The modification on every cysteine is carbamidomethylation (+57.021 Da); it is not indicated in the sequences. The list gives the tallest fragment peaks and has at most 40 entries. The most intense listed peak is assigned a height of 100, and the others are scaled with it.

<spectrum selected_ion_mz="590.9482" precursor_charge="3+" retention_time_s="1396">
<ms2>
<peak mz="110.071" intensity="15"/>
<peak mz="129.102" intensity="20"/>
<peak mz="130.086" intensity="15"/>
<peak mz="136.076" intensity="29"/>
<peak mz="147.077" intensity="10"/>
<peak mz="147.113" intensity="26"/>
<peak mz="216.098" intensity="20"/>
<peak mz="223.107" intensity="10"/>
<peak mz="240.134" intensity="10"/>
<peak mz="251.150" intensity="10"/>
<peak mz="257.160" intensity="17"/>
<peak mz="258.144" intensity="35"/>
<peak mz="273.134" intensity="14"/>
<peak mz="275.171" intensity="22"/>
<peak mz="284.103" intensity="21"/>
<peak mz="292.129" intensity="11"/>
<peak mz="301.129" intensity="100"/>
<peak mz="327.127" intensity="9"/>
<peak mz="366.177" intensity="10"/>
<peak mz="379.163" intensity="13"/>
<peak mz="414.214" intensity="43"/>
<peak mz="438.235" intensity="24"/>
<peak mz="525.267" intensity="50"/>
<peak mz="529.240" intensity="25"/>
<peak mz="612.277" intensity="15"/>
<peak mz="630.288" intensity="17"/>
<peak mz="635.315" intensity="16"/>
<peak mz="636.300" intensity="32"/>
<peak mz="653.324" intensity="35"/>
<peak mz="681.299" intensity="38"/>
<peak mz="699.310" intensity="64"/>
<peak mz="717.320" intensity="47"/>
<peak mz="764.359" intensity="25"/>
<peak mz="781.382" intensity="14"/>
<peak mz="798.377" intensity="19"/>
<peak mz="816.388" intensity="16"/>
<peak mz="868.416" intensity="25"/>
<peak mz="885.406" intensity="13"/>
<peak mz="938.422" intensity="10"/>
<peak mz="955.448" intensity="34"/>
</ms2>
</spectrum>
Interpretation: YHLDTSVSSQQSYQK
Confidence: firm, 99%
Chemical formula: C76H115N21O28; Calculated mass: 1769.8220 Da; Precursor mass error: +0.4 ppm; Matched intensity: 90%; Backbone bonds with an ion: 13 of 14; Measured neutral mass: 1769.823 Da
Labelled peaks: [(147.113, "y1"), (275.171, "y2"), (438.235, "y3"), (525.267, "y4"), (653.324, "y5"), (781.382, "y6"), (868.416, "y7"), (955.448, "y8"), (301.129, "b2"), (414.214, "b3"), (529.240, "b4"), (630.288, "b5"), (717.320, "b6"), (816.388, "b7"), (129.102, "y1-H2O"), (130.086, "y1-NH3"), (257.160, "y2-H2O"), (258.144, "y2-NH3"), (635.315, "y5-H2O"), (636.300, "y5-NH3"), (764.359, "y6-NH3"), (938.422, "y8-NH3"), (612.277, "b5-H2O"), (699.310, "b6-H2O"), (798.377, "b7-H2O"), (885.406, "b8-H2O"), (273.134, "a2"), (216.098, "int SQ"), (251.150, "int HL"), (292.129, "int YQ"), (366.177, "int HLD"), (379.163, "int QSY"), (110.071, "imm H"), (136.076, "imm Y")]

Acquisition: Conditions of this sample: run type: standard. The peptide ions were fragmented by HCD. Material: synthetic peptides.